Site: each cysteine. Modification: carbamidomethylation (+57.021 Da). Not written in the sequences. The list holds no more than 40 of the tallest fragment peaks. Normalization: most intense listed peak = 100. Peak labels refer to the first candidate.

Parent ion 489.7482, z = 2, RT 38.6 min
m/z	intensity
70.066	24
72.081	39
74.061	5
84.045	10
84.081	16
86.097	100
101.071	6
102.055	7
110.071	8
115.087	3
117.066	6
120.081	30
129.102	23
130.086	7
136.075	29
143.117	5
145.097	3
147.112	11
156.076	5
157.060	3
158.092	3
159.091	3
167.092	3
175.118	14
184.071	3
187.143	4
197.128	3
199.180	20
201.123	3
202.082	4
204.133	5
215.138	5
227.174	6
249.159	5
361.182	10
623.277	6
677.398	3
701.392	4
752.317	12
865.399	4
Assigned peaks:
| m/z | ion |
|---|---|
| 175.12 | y1 |
| 361.18 | y3 |
| 623.28 | y5 |
| 752.32 | y6 |
| 865.40 | y7 |
| 227.17 | b2 |
| 158.09 | y1-NH3 |
| 199.18 | a2 |
| 84.05 | immonium E-H2O |
| 86.10 | immonium L/I |
| 102.06 | immonium E |
| 120.08 | immonium F |
Call: LLEFDGER, probability 99%
Calculated mass: 977.4818 Da
Explained intensity: 48%
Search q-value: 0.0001

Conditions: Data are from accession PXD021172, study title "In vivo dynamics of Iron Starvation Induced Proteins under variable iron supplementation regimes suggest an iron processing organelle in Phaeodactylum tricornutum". Taxon: Phaeodactylum tricornutum. Conditions of this sample: material: cells. Proteins were cut into peptides with trypsin. Spectrometer: Q Exactive Plus.